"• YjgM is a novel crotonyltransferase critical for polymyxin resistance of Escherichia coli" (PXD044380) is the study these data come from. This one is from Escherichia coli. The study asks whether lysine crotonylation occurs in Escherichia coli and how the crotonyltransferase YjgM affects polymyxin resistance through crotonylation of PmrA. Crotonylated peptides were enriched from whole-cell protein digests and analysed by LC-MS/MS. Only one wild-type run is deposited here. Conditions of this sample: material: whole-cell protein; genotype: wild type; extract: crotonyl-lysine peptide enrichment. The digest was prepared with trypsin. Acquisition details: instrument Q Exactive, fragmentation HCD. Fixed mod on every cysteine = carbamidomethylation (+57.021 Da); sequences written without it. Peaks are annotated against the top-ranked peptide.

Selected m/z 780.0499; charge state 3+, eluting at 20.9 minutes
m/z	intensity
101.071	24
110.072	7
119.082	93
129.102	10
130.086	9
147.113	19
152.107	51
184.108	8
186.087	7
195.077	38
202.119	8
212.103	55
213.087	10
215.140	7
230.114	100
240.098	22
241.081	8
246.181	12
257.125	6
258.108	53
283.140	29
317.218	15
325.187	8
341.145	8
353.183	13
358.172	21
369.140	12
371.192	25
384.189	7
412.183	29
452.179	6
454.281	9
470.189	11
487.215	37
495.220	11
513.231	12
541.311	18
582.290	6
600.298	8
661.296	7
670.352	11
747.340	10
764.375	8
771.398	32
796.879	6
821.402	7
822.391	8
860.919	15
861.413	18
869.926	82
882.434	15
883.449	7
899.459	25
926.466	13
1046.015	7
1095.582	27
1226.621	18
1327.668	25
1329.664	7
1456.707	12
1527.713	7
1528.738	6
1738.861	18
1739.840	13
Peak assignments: 147.11 (y1); 246.18 (y2); 317.22 (y3); 454.28 (y4); 541.31 (y5); 670.35 (y6); 771.40 (y7); 899.46 (y8); 1095.58 (y9); 1226.62 (y10); 1327.67 (y11); 1456.71 (y12); 764.38 (y13++); 821.40 (y14++); 869.93 (y15++); 926.47 (y16++); 230.11 (b2); 358.17 (b3); 487.22 (b4); 600.30 (b5); 882.43 (b8); 129.10 (y1-H2O); 130.09 (y1-NH3); 860.92 (y15-H2O++); 861.41 (y15-NH3++); 1046.02 (y18-H2O++); 212.10 (b2-H2O); 213.09 (b2-NH3); 341.15 (b3-NH3); 470.19 (b4-NH3); 582.29 (b5-H2O); 202.12 (a2); 186.09 (NA internal); 240.10 (QE-H2O internal); 257.13 (QQ internal); 258.11 (QE internal); 283.14 (PNA internal); 325.19 (K(+68.03)Q internal); 353.18 (QEI-H2O internal); 371.19 (QEI internal); 412.18 (PNAE internal); 513.23 (PNAET internal); 101.07 (imm. Q); 110.07 (imm. H)
First choice: TQQEIPNAETMK(+68.03)QTESHAVK
Confidence: 99%
Formula: C98H160N28O36S | Monoisotopic mass: 2337.1271 Da | Precursor mass error: +0.3 ppm | Share of listed intensity explained: 73% | Backbone bonds with an ion: 18 of 19 | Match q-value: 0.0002 | Precursor neutral mass: 2337.128 Da | Residues the ladder does not order: T1-Q2